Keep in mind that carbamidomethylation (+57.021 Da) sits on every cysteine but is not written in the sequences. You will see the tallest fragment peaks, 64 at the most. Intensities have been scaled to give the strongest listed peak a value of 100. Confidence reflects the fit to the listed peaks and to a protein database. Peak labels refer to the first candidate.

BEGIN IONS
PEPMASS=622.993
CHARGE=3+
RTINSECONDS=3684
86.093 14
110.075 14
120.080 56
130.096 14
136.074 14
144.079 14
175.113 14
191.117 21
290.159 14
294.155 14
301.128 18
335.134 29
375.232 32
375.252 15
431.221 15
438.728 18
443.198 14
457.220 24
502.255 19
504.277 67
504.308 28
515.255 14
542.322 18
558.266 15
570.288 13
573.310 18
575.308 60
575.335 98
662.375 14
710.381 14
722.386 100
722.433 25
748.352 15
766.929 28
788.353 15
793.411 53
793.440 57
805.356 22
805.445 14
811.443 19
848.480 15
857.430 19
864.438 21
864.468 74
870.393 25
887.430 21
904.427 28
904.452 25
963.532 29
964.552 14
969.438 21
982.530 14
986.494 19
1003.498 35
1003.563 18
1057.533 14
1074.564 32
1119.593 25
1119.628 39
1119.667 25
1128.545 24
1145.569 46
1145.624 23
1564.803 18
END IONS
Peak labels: 722.39 [y6]; 864.47 [y8]; 504.28 [y4]; 575.31 [y5]; 120.08 [F immonium]; 793.41 [y7]; 1145.57 [b11]; 1119.63 [y11]; 1003.50 [b9]; 375.23 [y3]; 963.53 [y9]; 335.13 [b3]; 766.93 [y14(2+)]; 904.43 [b8]; 457.22 [internal YHGV]; 1128.55 [b11-NH3]; 805.36 [b7]; 502.26 [b9(2+)]; 301.13 [internal YH]; 748.35 [b6]; 294.16 [internal HGV]; 136.07 [Y immonium]; 144.08 [a2]; 710.38 [y13(2+)]
Sequences that fit:
1. NGYLYHGVVAAFAESLR (very high, 99%)
Mods: none; Chemical formula: C86H127N23O24; Theoretical neutral mass: 1865.9424 Da; Bonds covered: 11 of 16; Source protein: Large ribosomal subunit protein uL18 (rplR, P56043); Measured neutral mass: 1865.957 Da; Order taken from the database: N1-Y3, Y5-H6, S15-R17

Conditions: Sample conditions: organism: Helicobacter pylori. The protein sample was treated with trypsin for digestion.